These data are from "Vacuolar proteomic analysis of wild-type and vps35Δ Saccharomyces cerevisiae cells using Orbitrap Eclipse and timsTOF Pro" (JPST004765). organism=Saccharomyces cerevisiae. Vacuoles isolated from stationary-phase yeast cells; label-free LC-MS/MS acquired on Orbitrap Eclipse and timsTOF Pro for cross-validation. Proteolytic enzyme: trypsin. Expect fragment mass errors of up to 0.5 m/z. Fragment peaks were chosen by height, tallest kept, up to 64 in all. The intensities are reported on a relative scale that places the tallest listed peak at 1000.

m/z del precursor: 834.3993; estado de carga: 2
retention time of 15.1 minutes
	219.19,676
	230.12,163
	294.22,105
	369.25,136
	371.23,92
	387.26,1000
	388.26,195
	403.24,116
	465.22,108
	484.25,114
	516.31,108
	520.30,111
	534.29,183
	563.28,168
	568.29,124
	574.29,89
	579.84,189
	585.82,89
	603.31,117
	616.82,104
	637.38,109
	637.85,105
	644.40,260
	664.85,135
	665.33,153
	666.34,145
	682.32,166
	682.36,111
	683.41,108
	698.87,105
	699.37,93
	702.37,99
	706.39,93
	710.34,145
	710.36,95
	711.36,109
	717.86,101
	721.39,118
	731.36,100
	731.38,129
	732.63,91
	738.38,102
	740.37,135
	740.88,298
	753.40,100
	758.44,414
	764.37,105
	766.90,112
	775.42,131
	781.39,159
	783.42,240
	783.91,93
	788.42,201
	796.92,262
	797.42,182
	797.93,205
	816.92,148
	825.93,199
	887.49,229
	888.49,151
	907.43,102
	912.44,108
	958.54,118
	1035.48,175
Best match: FVSNDFAENKEPTIG, 99%
Chemical formula: C74H110N18O26
Theoretical neutral mass: 1666.7839 Da
Error: +0.1 ppm
Intensity explained: 38%
Bond coverage: 7 of 14
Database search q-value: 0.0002
Ions assigned: 387.26 (y4), 516.31 (y5), 644.40 (y6), 758.44 (y7), 887.49 (y8), 958.54 (y9), 563.28 (b5), 710.34 (b6), 781.39 (b7), 369.25 (y4-H2O), 764.37 (b7-NH3), 219.19 (a2), 682.32 (a6), 388.26 (y4 M+1), 888.49 (y8 M+1)